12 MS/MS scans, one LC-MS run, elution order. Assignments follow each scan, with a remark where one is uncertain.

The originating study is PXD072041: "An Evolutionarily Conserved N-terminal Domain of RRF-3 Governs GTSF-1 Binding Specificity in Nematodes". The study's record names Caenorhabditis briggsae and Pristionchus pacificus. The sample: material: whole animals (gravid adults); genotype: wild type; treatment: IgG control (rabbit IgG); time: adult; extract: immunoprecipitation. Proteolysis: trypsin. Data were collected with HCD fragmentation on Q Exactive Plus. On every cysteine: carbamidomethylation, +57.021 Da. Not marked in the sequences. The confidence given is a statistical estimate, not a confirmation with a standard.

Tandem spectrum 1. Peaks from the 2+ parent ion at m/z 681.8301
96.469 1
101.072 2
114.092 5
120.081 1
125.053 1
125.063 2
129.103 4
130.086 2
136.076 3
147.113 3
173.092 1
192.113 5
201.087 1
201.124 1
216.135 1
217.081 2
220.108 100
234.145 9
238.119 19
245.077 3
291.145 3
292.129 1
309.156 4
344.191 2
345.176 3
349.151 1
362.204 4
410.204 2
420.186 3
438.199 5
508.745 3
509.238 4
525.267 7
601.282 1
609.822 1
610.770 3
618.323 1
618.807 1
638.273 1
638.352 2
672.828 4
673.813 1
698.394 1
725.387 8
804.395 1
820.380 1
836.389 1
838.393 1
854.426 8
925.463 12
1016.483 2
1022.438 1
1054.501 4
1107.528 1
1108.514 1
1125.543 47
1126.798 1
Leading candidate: no reliable match

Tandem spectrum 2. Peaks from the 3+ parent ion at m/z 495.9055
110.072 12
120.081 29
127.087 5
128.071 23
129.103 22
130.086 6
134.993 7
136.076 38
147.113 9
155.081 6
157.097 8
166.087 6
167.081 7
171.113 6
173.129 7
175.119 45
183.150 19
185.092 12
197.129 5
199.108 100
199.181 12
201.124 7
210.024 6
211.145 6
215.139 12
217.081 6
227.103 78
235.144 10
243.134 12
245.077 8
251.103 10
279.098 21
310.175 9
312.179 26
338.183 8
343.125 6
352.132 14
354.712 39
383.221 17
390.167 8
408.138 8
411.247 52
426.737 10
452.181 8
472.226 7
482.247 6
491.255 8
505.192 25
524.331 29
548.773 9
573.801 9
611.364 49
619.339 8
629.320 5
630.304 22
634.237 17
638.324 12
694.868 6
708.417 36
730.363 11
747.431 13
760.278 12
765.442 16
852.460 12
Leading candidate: [+26.0157]-AEYDESGPSIVHR, 0.90
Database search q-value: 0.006
Ion assignments: y1 (175.12), y2 (312.18), y3 (411.25), y4 (524.33), y5 (611.36), y6 (708.42), y6++ (354.71), y7 (765.44), y7++ (383.22), y8 (852.46), y8++ (426.74), y9++ (491.26), y10++ (548.77), y11++ (630.30), b2 (227.10), b3 (390.17), b4 (505.19), b5 (634.24), y7-H2O (747.43), b7-H2O (760.28), a2 (199.11), int(GP-CO) (127.09), int(GP) (155.08), int(PS-CO) (157.10), int(PS-H2O) (167.08), int(SI-CO) (173.13), int(PS) (185.09), int(SI) (201.12), int(ES) (217.08), int(DE) (245.08), int(YD-CO) (251.10), int(YD) (279.10), int(EYD) (408.14), H immonium (110.07), Y immonium (136.08)

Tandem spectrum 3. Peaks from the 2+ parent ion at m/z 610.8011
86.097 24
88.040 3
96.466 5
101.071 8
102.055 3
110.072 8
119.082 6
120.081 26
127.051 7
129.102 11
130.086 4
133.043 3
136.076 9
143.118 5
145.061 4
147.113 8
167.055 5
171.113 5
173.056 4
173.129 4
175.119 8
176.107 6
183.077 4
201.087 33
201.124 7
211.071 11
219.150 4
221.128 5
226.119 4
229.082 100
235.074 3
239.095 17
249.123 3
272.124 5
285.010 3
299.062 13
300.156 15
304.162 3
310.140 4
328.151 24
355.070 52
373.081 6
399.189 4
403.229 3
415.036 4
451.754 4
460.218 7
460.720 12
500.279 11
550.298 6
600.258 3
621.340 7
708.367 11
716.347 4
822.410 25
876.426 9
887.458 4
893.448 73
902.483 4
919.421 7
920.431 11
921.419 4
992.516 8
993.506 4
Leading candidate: [+42.0106]-DAVANSAFVER, 0.65
Ion assignments: y1 (175.12), y2 (304.16), y3 (403.23), y4 (550.30), y5 (621.34), y6 (708.37), y7 (822.41), y8 (893.45), y9 (992.52), b2 (229.08), b3 (328.15), b4 (399.19), b6 (600.26), y8-NH3 (876.43), b2-H2O (211.07), b3-H2O (310.14), a2 (201.09), a3 (300.16), int(AV-CO) (143.12), int(AV) (171.11), D immonium (88.04), E immonium (102.06), F immonium (120.08)

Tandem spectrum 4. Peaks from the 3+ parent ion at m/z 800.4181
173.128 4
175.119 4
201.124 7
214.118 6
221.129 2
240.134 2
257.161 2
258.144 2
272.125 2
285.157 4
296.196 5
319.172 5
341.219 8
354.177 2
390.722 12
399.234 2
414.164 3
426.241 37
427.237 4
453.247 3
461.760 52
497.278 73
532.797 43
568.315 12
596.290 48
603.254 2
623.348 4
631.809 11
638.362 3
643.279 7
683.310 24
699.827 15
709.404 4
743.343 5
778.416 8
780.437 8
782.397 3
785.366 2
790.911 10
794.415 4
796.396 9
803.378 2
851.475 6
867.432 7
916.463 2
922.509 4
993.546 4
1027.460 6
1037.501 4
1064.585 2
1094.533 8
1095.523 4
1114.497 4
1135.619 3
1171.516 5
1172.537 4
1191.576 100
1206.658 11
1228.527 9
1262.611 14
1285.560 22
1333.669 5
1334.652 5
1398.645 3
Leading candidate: AGAAKPAAAAAAAAAAPGGSDGGAAALYR as its M+2 isotope, 0.99
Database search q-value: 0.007
Ion assignments: y1 (175.12), y8 (778.42), y11 (1037.50), y13 (1191.58), y13++ (596.29), y14 (1262.61), y14++ (631.81), b5 (399.23), b8 (638.36), b9 (709.40), b10 (780.44), b10++ (390.72), b11 (851.48), b11++ (426.24), b12 (922.51), b12++ (461.76), b13 (993.55), b13++ (497.28), b14 (1064.59), b14++ (532.80), b15 (1135.62), b15++ (568.32), b16 (1206.66), b23++ (867.43), b6-NH3++ (240.13), b12-NH3++ (453.25), int(AAA) (214.12), int(AAAA) (285.16), int(PGGSD) (414.16)

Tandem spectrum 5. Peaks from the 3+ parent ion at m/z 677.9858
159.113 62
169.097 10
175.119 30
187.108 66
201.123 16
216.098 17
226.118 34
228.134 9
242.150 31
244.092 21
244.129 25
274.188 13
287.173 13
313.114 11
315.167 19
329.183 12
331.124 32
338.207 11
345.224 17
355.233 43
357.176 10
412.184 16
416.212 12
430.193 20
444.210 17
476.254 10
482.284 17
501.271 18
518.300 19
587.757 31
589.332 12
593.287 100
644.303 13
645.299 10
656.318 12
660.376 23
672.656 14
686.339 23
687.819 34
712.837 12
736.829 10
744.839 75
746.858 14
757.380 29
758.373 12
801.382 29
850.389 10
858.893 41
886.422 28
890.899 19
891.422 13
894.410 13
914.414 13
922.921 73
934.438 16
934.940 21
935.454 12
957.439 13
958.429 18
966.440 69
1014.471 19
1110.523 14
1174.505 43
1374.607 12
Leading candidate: VSGADINSICQEAGM[+15.9949]HAVR as its M+1 isotope, 0.99
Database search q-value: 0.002
Ion assignments: y1 (175.12), y2 (274.19), y3 (345.22), y4 (482.28), y6 (686.34), y7 (757.38), y8 (886.42), y9 (1014.47), y10 (1174.51), y10++ (587.76), y11++ (644.30), y12++ (687.82), y13++ (744.84), y14++ (801.38), y15++ (858.89), y16++ (894.41), y17++ (922.92), y18++ (966.44), b2 (187.11), b3 (244.13), b4 (315.17), b5 (430.19), y13-CH4SO++ (712.84), y15-NH3++ (850.39), y17-NH3++ (914.41), y18-CH4SO++ (934.44), y18-H2O++ (957.44), b2-H2O (169.10), b3-H2O (226.12), b5-H2O (412.18), a2 (159.11), a4 (287.17), precursor-CH4SO+++ (656.32), int(SI) (201.12), int(SGA) (216.10), int(IN) (228.13), int(GAD) (244.09), int(SGAD) (331.12), int(GADI) (357.18), y18-CH4SO++ isotope (934.94)

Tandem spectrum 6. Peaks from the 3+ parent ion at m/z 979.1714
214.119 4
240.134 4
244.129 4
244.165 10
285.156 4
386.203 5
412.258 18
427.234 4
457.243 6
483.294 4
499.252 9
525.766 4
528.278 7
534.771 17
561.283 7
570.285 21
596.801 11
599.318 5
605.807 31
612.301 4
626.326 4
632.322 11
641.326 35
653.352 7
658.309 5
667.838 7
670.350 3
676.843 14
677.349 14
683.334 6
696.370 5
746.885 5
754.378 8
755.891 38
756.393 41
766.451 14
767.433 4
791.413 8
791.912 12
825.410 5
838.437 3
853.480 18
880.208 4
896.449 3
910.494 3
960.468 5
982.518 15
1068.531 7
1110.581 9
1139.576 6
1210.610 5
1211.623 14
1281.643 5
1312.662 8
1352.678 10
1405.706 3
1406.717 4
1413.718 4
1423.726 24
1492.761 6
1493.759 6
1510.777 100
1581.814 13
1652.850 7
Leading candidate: EDKPAAAATAAAAAAAAPTTTQESPVSAPAPK as its M+2 isotope, 0.98
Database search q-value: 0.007
Ion assignments: y2 (244.17), y4 (412.26), y5 (483.29), y8 (766.45), y9 (853.48), y10 (982.52), y11 (1110.58), y12 (1211.62), y13 (1312.66), y14 (1413.72), y15 (1510.78), y15++ (755.89), y16 (1581.81), y16++ (791.41), y17 (1652.85), b6 (612.30), b7 (683.33), b8 (754.38), b11++ (499.25), b12 (1068.53), b12++ (534.77), b13 (1139.58), b13++ (570.29), b14 (1210.61), b14++ (605.81), b15 (1281.64), b15++ (641.33), b16 (1352.68), b16++ (676.84), b17 (1423.73), y15-H2O (1492.76), y15-NH3 (1493.76), y15-H2O++ (746.89), b12-H2O++ (525.77), b13-H2O++ (561.28), b14-H2O++ (596.80), b15-H2O++ (632.32), b16-H2O++ (667.84), b17-H2O (1405.71), int(AAA) (214.12), int(PAA) (240.13), int(DK) (244.13), int(AAAA) (285.16), int(PTTTQE) (658.31), b16++ isotope (677.35), y15++ isotope (756.39), y16++ isotope (791.91), b17-H2O isotope (1406.72)

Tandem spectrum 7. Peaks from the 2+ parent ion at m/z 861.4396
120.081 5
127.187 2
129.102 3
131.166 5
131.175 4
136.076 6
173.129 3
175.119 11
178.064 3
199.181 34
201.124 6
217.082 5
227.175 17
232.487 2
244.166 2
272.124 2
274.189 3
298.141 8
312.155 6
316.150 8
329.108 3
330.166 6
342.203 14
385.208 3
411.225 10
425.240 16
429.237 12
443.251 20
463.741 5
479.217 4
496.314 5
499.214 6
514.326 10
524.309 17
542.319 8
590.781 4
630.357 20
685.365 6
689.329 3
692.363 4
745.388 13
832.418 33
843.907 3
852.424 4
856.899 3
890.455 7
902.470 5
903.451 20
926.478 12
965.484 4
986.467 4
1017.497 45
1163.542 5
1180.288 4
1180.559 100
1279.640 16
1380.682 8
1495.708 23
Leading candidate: IIDTVYNASN[+0.9840]NELVR, 0.95
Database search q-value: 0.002
Ion assignments: y1 (175.12), y2 (274.19), y5 (630.36), y6 (745.39), y7 (832.42), y8 (903.45), y9 (1017.50), y10 (1180.56), y10++ (590.78), y11 (1279.64), y12 (1380.68), y13 (1495.71), b2 (227.18), b3 (342.20), b4 (443.25), b5 (542.32), b8 (890.46), y10-NH3 (1163.54), b4-H2O (425.24), b5-H2O (524.31), a2 (199.18), a5 (514.33), int(TV-CO) (173.13), int(TV) (201.12), int(DT) (217.08), int(DTV-H2O) (298.14), int(IDT-H2O) (312.16), int(DTV) (316.15), int(IDT) (330.17), int(IDTV) (429.24), int(DTVY) (479.22), Y immonium (136.08)

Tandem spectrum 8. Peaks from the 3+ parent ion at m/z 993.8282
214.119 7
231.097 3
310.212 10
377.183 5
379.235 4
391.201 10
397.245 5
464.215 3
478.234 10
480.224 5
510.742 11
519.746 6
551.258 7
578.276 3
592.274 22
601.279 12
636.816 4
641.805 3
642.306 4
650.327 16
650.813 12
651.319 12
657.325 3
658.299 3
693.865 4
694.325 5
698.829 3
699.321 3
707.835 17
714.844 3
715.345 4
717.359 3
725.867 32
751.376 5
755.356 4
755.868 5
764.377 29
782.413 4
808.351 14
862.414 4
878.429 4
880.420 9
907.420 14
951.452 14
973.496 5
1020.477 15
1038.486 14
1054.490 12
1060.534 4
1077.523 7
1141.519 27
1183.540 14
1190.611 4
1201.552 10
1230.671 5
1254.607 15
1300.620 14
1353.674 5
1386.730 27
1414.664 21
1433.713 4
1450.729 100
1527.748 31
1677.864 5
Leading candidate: VDHQAVTEASYVNIPVISFVNTDSPM[+15.9949]K as its M+2 isotope, 0.65; alternatively VDHQAVTEASYVNIPVISFVNTDSP[+15.9949]MK as its M+2 isotope, 0.30
Ion assignments (best match): y3 (391.20), y4 (478.23), y7 (808.35), y8 (907.42), y9 (1054.49), y10 (1141.52), y11 (1254.61), y12 (1353.67), y13 (1450.73), y13++ (725.87), y14++ (782.41), y15 (1677.86), b4 (480.22), b5 (551.26), b6 (650.33), b7 (751.38), b8 (880.42), b9 (951.45), b10 (1038.49), b10++ (519.75), b11 (1201.55), b11++ (601.28), b12 (1300.62), b12++ (650.81), b13 (1414.66), b13++ (707.84), b14 (1527.75), b14++ (764.38), y10-CH4SO (1077.52), y11-CH4SO (1190.61), y13-CH4SO (1386.73), y13-NH3 (1433.71), y13-CH4SO++ (693.87), y13-NH3++ (717.36), b8-H2O (862.41), b10-H2O (1020.48), b10-H2O++ (510.74), b11-H2O (1183.54), b11-H2O++ (592.27), b12-H2O++ (641.81), b12-NH3++ (642.31), b13-H2O++ (698.83), b13-NH3++ (699.32), b14-NH3++ (755.87), int(VN) (214.12), int(TE) (231.10), int(IPV) (310.21), int(YVN) (377.18), int(PVIS) (397.25), int(SYVN) (464.22), b12++ isotope (651.32)

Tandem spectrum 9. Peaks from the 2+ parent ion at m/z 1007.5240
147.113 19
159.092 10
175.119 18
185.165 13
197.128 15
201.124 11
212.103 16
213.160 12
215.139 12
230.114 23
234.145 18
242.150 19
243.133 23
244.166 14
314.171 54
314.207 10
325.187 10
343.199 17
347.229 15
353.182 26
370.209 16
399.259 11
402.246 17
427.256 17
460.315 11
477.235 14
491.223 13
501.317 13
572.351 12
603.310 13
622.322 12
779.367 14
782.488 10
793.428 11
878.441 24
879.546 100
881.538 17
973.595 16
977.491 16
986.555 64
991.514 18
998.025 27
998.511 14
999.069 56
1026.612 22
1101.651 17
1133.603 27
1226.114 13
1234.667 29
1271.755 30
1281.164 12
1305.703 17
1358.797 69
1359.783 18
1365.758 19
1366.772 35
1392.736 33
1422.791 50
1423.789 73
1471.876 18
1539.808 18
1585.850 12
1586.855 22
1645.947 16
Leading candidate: QTLMFSATFPSSVQELVK as its M+1 isotope, 0.98
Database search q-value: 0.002
Ion assignments: y1 (147.11), y9 (986.56), y11 (1234.67), y12 (1305.70), y13 (1392.74), y14 (1539.81), b2 (230.11), b3 (343.20), b7 (779.37), b2-H2O (212.10), b3-H2O (325.19), precursor-H2O++ (998.03), precursor-NH3++ (998.51)

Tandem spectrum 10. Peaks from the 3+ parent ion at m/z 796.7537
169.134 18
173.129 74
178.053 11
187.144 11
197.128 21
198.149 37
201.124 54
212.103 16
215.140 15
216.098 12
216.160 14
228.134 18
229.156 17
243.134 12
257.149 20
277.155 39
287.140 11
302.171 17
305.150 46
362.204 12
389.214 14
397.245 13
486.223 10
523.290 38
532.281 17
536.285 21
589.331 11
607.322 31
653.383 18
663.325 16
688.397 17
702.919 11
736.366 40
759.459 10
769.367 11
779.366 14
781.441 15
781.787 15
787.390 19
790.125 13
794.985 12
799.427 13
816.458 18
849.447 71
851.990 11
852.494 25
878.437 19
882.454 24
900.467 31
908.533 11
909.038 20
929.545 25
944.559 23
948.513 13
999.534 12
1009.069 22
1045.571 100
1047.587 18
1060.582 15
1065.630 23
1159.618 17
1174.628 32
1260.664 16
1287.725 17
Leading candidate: TVTLEDQIVQTNPVLEAFGNAK as its M+1 isotope, 0.98
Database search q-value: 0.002
Ion assignments: y4 (389.21), y5 (536.29), y6 (607.32), y7 (736.37), y8 (849.45), y9 (948.51), y10 (1045.57), y10++ (523.29), y11 (1159.62), y12 (1260.66), b2 (201.12), b3 (302.17), b7 (787.39), b8 (900.47), b9 (999.53), b4-H2O (397.25), b7-H2O (769.37), b8-H2O (882.45), a2 (173.13), int(PV-CO) (169.13), int(TL-CO) (187.14), int(PV) (197.13), int(NP) (212.10), int(TL) (215.14), int(TN) (216.10), int(VQ) (228.13), int(LE) (243.13), int(LEDQ) (486.22)

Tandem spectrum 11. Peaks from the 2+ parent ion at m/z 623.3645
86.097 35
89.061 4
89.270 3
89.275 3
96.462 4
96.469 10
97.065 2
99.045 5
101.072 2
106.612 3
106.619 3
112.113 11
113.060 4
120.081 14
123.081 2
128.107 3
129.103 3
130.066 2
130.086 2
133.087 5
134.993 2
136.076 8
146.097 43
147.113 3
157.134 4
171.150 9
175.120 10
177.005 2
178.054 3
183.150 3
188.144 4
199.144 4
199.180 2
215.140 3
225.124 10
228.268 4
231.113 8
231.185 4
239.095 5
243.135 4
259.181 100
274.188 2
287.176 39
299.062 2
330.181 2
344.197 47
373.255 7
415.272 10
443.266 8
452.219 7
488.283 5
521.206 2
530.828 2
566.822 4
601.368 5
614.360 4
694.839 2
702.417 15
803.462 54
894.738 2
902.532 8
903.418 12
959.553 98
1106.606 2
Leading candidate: [+26.0157]-IFGVTTLDVVR, 0.80
Ion assignments: y1 (175.12), y2 (274.19), y3 (373.26), y4 (488.28), y5 (601.37), y6 (702.42), y7 (803.46), y8 (902.53), y9 (959.55), b2 (287.18), b3 (344.20), b4 (443.27), a1 (112.11), a2 (259.18), a4 (415.27), precursor-H2O++ (614.36), int(VV-CO) (171.15), int(VV) (199.14), int(TL) (215.14), L/I immonium (86.10), F immonium (120.08)

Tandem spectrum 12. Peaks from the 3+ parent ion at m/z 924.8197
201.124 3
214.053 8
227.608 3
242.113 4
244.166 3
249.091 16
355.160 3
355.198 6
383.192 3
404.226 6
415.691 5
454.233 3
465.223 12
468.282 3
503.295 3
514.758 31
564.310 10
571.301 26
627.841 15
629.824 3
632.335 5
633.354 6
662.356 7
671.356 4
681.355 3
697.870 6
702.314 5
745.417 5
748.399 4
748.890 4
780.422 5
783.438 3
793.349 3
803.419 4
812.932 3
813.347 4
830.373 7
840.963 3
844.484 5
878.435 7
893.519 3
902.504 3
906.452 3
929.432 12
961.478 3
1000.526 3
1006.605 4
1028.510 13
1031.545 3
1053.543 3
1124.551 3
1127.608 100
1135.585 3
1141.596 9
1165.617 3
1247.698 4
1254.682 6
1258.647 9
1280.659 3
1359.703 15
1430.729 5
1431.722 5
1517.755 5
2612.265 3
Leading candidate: TM[+15.9949]PQEVQVVLLSATMPADVLEVTQR as its M+1 isotope, 0.98
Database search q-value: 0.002
Ion assignments: y3 (404.23), y4 (503.30), y5 (632.34), y6 (745.42), y7 (844.48), y10 (1127.61), y10++ (564.31), y11 (1258.65), y11++ (629.82), y12 (1359.70), y13 (1430.73), y14 (1517.76), b2 (249.09), b6 (702.31), b7 (830.37), b8 (929.43), b9 (1028.51), b10 (1141.60), b11 (1254.68), y12-H2O++ (671.36), b7-NH3 (813.35), b10-NH3 (1124.55), int(LS) (201.12), int(PQE) (355.16), int(PADV) (383.19), int(PQEV) (454.23), int(PQEVQV) (681.36), y13 isotope (1431.72)